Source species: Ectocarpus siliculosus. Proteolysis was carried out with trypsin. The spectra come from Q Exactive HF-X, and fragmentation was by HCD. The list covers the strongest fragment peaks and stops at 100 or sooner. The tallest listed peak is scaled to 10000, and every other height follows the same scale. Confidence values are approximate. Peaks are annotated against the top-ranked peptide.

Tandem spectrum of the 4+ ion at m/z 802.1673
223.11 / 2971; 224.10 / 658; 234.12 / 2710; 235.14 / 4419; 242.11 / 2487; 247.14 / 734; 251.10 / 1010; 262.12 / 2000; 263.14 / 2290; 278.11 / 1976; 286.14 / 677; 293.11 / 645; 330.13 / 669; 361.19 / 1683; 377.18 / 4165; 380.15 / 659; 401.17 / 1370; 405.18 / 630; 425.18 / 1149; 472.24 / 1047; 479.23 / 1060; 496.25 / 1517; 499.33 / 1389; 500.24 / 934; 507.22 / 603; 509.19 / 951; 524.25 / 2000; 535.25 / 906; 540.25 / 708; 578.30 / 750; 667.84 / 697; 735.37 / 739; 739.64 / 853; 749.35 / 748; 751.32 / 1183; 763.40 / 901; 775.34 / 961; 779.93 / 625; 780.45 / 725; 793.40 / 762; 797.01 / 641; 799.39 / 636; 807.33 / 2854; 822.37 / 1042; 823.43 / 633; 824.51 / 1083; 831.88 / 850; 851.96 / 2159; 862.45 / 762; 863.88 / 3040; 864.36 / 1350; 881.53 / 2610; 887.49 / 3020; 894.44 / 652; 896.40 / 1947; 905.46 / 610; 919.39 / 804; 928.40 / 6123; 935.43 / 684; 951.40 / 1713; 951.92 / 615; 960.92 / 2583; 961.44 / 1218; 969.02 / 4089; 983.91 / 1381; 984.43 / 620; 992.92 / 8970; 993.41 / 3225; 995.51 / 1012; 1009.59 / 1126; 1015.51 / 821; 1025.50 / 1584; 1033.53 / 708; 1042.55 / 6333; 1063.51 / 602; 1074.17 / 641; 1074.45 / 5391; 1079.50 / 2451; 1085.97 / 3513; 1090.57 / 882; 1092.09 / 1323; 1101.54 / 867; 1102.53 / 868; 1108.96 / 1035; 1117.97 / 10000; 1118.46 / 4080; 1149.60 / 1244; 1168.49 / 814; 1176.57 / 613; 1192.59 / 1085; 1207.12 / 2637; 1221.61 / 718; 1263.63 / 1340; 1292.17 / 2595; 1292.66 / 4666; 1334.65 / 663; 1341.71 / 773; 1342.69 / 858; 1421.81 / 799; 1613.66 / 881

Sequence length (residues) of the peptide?
It contains 29 residues.

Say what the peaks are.
499.33 y4
824.51 y7
881.53 y8
1009.59 y9
1421.81 y13
779.93 y14++
851.96 y16++
887.49 y17++
969.02 y18++
1042.55 y19++
1092.09 y20++
1149.60 y21++
1207.12 y22++
1263.63 y23++
1292.17 y24++
1341.71 y25++
263.14 b2
377.18 b3
524.25 b4
1033.53 y19-H2O++
507.22 b4-NH3
235.14 a2
496.25 a4
286.14 int GLD
330.13 int DDV
361.19 int NFV
401.17 int GLDD
425.18 int YNF
1292.66 y24++ isotope

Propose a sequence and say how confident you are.
VYNFVGLDDVFYAGSHGLEIQGPLDRPVK, confident, 99%